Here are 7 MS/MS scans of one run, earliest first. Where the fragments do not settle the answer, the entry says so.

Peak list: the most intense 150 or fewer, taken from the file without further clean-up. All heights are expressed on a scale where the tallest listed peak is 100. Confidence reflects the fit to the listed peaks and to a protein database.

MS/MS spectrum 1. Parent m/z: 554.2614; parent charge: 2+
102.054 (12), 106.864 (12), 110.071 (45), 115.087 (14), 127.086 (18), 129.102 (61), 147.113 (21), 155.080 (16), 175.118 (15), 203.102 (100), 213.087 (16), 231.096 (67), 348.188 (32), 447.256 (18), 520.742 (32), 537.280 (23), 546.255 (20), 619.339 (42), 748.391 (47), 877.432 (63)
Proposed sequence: TEEETAVNSK, probability 95%
Peak labels: [(203.102, "a2"), (231.096, "b2"), (877.432, "y8"), (129.102, "y1-H2O"), (748.391, "y7"), (619.339, "y6"), (348.188, "y3"), (147.113, "y1"), (447.256, "y4"), (213.087, "b2-H2O"), (102.054, "E immonium")]

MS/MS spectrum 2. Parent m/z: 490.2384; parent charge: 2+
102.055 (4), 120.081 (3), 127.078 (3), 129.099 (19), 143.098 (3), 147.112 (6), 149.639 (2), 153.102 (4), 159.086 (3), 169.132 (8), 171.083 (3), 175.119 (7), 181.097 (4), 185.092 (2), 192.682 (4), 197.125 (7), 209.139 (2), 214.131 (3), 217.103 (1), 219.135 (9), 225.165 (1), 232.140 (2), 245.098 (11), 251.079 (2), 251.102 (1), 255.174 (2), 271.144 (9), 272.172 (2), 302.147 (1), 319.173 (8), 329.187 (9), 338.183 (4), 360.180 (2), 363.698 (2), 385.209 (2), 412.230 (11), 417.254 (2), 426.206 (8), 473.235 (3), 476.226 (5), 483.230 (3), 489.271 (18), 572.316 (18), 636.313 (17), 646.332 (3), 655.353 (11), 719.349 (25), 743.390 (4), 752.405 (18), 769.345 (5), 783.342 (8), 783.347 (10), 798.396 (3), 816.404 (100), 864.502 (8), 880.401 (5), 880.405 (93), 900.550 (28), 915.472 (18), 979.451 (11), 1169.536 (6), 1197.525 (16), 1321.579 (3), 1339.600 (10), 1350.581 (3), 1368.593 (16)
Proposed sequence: VPM[+15.9949]M[+15.9949]GISGR, probability 90%
Peak labels: [(816.404, "y8-CH4SO"), (719.349, "y7-CH4SO"), (572.316, "y6-CH4SO"), (636.313, "y6"), (783.347, "y7"), (169.132, "a2"), (319.173, "y3"), (175.119, "y1"), (880.401, "y8"), (214.131, "y2-H2O"), (232.140, "y2"), (302.147, "y3-NH3")]

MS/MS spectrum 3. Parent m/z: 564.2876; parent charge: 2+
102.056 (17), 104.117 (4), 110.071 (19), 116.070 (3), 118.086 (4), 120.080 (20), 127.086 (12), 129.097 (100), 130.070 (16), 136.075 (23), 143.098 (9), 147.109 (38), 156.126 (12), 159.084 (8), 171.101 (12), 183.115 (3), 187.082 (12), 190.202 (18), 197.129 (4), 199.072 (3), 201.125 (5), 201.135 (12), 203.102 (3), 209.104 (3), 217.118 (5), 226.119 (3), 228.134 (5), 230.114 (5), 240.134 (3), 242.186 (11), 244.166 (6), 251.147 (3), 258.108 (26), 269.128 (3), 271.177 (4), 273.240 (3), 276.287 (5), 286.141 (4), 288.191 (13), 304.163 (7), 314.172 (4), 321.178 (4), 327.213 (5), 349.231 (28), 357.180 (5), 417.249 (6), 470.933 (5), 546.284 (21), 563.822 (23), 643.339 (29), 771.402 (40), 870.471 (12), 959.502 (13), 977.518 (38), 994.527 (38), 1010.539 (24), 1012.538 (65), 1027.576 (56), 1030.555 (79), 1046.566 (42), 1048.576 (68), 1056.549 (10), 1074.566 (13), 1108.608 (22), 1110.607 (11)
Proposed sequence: AGEVQEPELR, probability 65%
Peak labels: [(771.402, "y6"), (643.339, "y5"), (258.108, "b3"), (102.056, "E immonium"), (870.471, "y7"), (1056.549, "y9"), (417.249, "y3"), (230.114, "a3"), (357.180, "b4"), (271.177, "y2-NH3")]

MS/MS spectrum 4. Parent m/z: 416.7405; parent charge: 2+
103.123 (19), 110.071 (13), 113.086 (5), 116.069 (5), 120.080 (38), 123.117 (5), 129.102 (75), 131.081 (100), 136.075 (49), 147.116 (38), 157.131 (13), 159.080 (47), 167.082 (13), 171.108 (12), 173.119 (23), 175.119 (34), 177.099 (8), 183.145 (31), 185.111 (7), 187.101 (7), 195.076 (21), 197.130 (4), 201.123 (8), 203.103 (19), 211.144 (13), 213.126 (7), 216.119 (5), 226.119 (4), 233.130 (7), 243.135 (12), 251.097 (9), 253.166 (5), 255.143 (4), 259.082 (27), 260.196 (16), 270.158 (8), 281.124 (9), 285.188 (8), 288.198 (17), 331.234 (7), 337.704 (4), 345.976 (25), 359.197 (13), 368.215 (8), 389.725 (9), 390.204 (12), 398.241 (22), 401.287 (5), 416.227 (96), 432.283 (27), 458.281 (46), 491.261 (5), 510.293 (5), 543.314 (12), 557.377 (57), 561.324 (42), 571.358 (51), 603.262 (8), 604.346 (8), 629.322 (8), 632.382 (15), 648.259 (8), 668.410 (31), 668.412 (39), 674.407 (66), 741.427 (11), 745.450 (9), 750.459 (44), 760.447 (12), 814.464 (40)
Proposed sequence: SALETALK, probability 99%
Peak labels: [(131.081, "a2"), (129.102, "y1-H2O"), (674.407, "y6"), (159.080, "b2"), (561.324, "y5"), (147.116, "y1"), (432.283, "y4"), (260.196, "y2"), (543.314, "y5-H2O"), (745.450, "y7"), (331.234, "y3"), (337.704, "y6^2")]

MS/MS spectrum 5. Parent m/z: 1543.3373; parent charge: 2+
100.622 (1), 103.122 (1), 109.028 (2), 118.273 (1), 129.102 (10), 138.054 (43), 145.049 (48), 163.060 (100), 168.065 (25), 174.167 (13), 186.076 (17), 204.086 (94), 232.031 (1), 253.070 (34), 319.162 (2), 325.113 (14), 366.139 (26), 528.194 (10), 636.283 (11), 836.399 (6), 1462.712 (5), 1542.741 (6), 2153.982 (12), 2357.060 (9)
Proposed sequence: no peptide assigned

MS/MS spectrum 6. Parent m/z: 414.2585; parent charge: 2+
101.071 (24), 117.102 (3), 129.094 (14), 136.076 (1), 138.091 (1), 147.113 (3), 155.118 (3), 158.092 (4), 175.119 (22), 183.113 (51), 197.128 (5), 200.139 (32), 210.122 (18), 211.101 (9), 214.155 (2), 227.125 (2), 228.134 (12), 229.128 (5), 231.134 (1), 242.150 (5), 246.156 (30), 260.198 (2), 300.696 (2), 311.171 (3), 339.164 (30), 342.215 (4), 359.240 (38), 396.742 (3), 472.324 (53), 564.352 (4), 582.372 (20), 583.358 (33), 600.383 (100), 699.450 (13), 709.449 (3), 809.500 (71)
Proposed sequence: QVQLLAR, probability 98%
Peak labels: [(600.383, "y5"), (472.324, "y4"), (359.240, "y3"), (583.358, "y5-NH3"), (200.139, "a2"), (246.156, "y2"), (339.164, "b3-NH3"), (101.071, "a1"), (175.119, "y1"), (210.122, "b2-H2O"), (699.450, "y6"), (228.134, "b2"), (229.128, "y2-NH3"), (242.150, "QL internal"), (342.215, "y3-NH3"), (158.092, "y1-NH3"), (564.352, "b5-H2O"), (214.155, "QL-CO internal"), (300.696, "y5^2")]

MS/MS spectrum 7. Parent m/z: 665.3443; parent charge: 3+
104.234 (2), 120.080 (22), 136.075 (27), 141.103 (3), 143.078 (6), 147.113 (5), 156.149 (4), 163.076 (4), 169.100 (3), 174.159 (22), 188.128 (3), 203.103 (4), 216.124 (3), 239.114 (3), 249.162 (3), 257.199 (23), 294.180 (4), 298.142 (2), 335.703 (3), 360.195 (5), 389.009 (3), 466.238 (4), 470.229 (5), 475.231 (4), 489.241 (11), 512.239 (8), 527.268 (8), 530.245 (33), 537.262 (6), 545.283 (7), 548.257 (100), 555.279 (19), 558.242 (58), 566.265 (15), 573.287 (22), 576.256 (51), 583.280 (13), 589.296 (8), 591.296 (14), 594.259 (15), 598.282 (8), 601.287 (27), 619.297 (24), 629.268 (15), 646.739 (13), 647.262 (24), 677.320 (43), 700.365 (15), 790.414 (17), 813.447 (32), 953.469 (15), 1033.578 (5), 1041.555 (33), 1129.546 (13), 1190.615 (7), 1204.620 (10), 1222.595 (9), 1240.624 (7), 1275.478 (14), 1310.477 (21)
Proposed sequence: IRDDISIVEYLTSEANR, probability 90%
Peak labels: [(677.320, "y6"), (1041.555, "b9"), (813.447, "b7"), (136.075, "Y immonium"), (790.414, "y7"), (700.365, "b6"), (953.469, "y8"), (591.296, "y10^2"), (489.241, "y4"), (1204.620, "b10"), (360.195, "y3")]

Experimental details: Digestion of the proteins employed trypsin.